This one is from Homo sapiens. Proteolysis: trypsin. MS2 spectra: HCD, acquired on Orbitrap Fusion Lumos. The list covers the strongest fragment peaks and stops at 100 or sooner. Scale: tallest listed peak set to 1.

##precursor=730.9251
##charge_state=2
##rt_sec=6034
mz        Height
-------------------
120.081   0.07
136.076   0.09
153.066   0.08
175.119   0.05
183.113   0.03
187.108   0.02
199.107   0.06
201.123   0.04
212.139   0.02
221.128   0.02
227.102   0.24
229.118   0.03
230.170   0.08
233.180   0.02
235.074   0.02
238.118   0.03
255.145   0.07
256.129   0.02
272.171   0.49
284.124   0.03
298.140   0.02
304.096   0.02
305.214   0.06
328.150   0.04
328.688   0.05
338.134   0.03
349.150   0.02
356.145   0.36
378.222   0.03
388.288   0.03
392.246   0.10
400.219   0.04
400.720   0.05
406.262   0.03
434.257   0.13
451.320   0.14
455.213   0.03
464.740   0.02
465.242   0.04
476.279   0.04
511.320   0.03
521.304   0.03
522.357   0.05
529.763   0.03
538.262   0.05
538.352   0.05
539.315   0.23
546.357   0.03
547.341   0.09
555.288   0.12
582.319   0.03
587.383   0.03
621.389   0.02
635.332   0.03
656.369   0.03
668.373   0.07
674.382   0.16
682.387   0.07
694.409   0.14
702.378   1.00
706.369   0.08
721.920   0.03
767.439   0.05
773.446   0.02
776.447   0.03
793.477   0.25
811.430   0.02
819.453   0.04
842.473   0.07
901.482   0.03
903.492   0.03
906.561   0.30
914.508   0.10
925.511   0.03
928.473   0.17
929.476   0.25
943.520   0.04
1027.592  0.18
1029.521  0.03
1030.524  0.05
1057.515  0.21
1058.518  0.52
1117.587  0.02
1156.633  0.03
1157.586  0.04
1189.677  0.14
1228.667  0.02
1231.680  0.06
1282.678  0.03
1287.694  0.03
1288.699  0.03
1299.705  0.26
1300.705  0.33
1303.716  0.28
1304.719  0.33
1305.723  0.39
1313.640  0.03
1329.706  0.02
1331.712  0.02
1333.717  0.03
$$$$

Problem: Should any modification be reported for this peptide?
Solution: Yes. Modification(s): a TMTpro tag on the N-terminus.

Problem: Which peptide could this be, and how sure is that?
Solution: [TMTpro]-ELFVLPGEPR (secure)

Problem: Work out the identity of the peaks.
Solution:
* 175.119 = y1
* 272.171 = y2
* 555.288 = y5
* 668.373 = y6
* 767.439 = y7
* 914.508 = y8
* 1027.592 = y9
* 434.257 = b1
* 547.341 = b2
* 694.409 = b3
* 793.477 = b4
* 906.561 = b5
* 1189.677 = b8
* 255.145 = y2-NH3
* 538.262 = y5-NH3
* 406.262 = a1
* 721.920 = precursor-H2O++
* 284.124 = internal PGE
* 120.081 = imm F
* 305.214 = whole tag